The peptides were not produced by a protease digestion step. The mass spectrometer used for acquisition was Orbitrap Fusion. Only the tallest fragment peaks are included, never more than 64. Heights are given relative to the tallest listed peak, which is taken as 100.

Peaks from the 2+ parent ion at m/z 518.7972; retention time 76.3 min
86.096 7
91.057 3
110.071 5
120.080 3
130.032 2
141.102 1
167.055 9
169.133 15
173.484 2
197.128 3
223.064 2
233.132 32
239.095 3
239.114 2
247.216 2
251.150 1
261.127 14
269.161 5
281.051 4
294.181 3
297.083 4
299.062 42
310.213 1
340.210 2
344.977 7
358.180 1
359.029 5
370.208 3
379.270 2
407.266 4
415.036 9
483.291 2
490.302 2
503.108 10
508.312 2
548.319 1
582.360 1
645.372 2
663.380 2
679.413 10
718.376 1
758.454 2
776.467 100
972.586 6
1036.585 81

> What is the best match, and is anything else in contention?
M[Oxidation]LPPVLTHL
Certainty: near certain
Not ruled out: nothing close

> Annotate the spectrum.
  86.096 imm L/I
  110.071 imm H
  197.128 b2-CH4SO
  233.132 a2
  239.114 internal TH
  251.150 y2-H2O
  261.127 b2
  269.161 y2
  294.181 b3-CH4SO
  310.213 internal PVL
  340.210 y6^2
  358.180 b3
  370.208 y3
  407.266 internal LPPV
  483.291 y4
  490.302 b5-CH4SO
  508.312 internal PPVLT
  548.319 internal PVLTH
  582.360 y5
  645.372 internal PPVLTH
  679.413 y6
  758.454 y7-H2O
  776.467 y7
  1036.585 parent